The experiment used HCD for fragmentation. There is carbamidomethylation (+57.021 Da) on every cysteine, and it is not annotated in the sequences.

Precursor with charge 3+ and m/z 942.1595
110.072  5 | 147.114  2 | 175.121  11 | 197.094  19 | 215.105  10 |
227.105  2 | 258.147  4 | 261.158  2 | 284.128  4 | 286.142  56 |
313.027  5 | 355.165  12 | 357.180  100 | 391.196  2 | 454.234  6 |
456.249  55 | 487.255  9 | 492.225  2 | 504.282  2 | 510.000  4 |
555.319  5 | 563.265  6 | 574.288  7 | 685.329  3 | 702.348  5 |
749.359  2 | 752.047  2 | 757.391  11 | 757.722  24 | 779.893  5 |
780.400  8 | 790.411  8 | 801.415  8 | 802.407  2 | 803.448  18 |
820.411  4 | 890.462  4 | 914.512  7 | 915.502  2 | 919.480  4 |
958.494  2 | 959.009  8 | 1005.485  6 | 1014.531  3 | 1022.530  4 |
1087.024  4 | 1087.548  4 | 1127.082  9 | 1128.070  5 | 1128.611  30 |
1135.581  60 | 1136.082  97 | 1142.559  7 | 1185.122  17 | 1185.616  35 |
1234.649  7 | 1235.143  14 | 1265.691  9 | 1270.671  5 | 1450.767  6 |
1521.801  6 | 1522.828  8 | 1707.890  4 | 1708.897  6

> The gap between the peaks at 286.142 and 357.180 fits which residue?
Here the gap is 71.038, a match for alanine (A) with its residue mass of 71.037.

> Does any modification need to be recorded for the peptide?
Yes - acetylation on the N-terminus.

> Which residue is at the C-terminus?
R = arginine.

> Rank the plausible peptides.
[Acetyl]-TAAAVVPEQHASVAGQHPLDWLLTDR
Assignment confidence: 0.99

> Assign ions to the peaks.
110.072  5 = immonium H | 147.114  2 = n/a | 175.121  11 = y1 | 197.094  19 = b2-H2O | 215.105  10 = b2 |
227.105  2 = PE internal | 258.147  4 = a3 | 261.158  2 = n/a | 284.128  4 = n/a | 286.142  56 = b3 |
313.027  5 = n/a | 355.165  12 = PEQ internal | 357.180  100 = b4 | 391.196  2 = y3 | 454.234  6 = VPEQ internal |
456.249  55 = b5 | 487.255  9 = y4-NH3 | 492.225  2 = PEQH internal | 504.282  2 = y4 | 510.000  4 = n/a |
555.319  5 = b6 | 563.265  6 = PEQHA internal | 574.288  7 = n/a | 685.329  3 = n/a | 702.348  5 = n/a |
749.359  2 = n/a | 752.047  2 = n/a | 757.391  11 = n/a | 757.722  24 = n/a | 779.893  5 = n/a |
780.400  8 = b16++ | 790.411  8 = n/a | 801.415  8 = n/a | 802.407  2 = n/a | 803.448  18 = y6 |
820.411  4 = n/a | 890.462  4 = n/a | 914.512  7 = n/a | 915.502  2 = n/a | 919.480  4 = n/a |
958.494  2 = y17++ | 959.009  8 = n/a | 1005.485  6 = n/a | 1014.531  3 = y8-NH3 | 1022.530  4 = y18++ |
1087.024  4 = n/a | 1087.548  4 = n/a | 1127.082  9 = n/a | 1128.070  5 = n/a | 1128.611  30 = y9 |
1135.581  60 = y20++ | 1136.082  97 = y20++ M+1 | 1142.559  7 = n/a | 1185.122  17 = y21++ | 1185.616  35 = y21++ M+1 |
1234.649  7 = y22++ | 1235.143  14 = y22++ M+1 | 1265.691  9 = n/a | 1270.671  5 = n/a | 1450.767  6 = y12 |
1521.801  6 = y13 | 1522.828  8 = n/a | 1707.890  4 = y15 | 1708.897  6 = y15 M+1

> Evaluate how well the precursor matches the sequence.
With a calculated m/z of 942.1507, the error comes to +9.3 ppm.

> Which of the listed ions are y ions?
y1, y3, y4, y6, y9, y12, y13, y15, y17, y18, y20, y21 and y22.

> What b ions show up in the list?
b2, b3, b4, b5, b6 and b16.